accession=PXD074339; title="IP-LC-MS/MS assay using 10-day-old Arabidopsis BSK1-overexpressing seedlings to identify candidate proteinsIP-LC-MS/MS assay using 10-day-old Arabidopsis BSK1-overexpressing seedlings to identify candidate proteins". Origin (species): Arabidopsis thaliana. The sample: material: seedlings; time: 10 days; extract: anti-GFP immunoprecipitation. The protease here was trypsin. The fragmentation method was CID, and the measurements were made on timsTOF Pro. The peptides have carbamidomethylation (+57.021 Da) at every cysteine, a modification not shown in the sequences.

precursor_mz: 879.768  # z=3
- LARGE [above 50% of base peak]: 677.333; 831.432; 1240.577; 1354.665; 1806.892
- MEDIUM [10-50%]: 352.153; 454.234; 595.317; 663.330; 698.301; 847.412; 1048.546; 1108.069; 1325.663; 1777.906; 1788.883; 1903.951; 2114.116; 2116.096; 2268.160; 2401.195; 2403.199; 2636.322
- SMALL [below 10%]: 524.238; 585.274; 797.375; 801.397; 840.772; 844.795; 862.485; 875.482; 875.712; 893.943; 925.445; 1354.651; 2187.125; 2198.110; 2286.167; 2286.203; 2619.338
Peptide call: SHCIAEVEKDAIPENLPPLTADFA
Posterior probability: 99%
Also possible: n/a
PTMs: only the fixed ones
Formula: C116H181N29O39S
Theoretical neutral mass: 2636.2792 Da
Bonds covered: 12 of 23
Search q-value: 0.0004
Measured neutral mass: 2636.282 Da
Residues the ladder does not order: S1-E6, E8-D10, P13-N15, P18-L19, F23-A24
Annotation:
mz,ion
352.153,y3
454.234,internal IPEN
524.238,y5
585.274,b10++
595.317,internal PPLTAD
677.333,b12++
698.301,b6
797.375,b7
831.432,y8
847.412,b15++
1048.546,b19-H2O++
1108.069,b20++
1240.577,b11
1788.883,b16-H2O
1806.892,b16
1903.951,b17
2198.110,b20-NH3
2268.160,b21-H2O
2286.167,b21
2401.195,b22